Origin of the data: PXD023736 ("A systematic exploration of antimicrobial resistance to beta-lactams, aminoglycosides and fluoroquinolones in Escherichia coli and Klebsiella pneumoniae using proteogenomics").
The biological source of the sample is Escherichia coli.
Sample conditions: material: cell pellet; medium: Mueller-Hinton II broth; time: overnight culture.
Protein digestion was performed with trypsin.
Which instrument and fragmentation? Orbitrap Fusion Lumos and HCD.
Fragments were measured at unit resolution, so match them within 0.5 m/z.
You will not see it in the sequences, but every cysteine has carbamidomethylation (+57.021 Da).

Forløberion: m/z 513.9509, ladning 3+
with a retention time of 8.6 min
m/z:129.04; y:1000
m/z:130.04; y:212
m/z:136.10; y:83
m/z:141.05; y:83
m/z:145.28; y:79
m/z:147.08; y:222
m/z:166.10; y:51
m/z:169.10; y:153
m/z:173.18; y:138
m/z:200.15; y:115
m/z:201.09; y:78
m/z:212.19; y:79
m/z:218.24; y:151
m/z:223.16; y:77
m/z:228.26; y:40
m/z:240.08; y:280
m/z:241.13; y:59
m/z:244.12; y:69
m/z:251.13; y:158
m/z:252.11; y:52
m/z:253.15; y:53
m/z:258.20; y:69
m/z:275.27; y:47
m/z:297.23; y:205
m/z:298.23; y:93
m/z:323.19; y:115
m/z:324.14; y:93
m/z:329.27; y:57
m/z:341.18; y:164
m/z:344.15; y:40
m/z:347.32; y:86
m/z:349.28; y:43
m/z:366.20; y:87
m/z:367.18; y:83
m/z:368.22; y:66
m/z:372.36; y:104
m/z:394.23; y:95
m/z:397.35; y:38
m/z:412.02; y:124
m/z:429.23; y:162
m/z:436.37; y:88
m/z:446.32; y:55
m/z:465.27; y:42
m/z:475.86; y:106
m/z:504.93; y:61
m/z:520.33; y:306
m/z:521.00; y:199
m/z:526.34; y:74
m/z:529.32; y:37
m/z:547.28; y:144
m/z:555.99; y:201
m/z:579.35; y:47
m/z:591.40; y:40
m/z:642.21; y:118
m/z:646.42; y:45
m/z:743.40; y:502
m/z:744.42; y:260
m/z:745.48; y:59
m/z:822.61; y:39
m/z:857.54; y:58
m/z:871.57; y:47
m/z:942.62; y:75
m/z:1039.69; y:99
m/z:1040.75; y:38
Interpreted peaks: y(1) at 147.08; y(2) at 218.24; y(4) at 446.32; y(5) at 547.28; y(6) at 646.42; y(7) at 743.40; y(7)^2 at 372.36; y(8) at 871.57; y(8)^2 at 436.37; y(9) at 942.62; y(10) at 1039.69; y(10)^2 at 520.33; y(11)^2 at 555.99; y(12)^2 at 591.40; y(13)^2 at 642.21; b(2) at 258.20; b(5)^2 at 251.13; y(1)-H2O at 129.04; y(2)-H2O at 200.15; y(4)-NH3 at 429.23; y(5)-H2O at 529.32; b(2)-H2O at 240.08; b(3)-H2O or y(10)-H2O^3 at 341.18; y(3) or y(10)^3 at 347.32; y(7) isotope at 744.42; y(10) isotope at 1040.75
Interpretation: EQTAAPAKPVTVEAK
Certainty: confident
Not ruled out: none
PTMs: none | Monoisotopic mass: 1538.8304 Da | Share of listed intensity explained: 59% | Protein: Cytochrome c-552 (nrfA, P0ABL0) | Position in protein: 27-41 | Protein's organism: Escherichia coli | Measured neutral mass: 1538.831 Da | Cleavage: one end was not made by the enzyme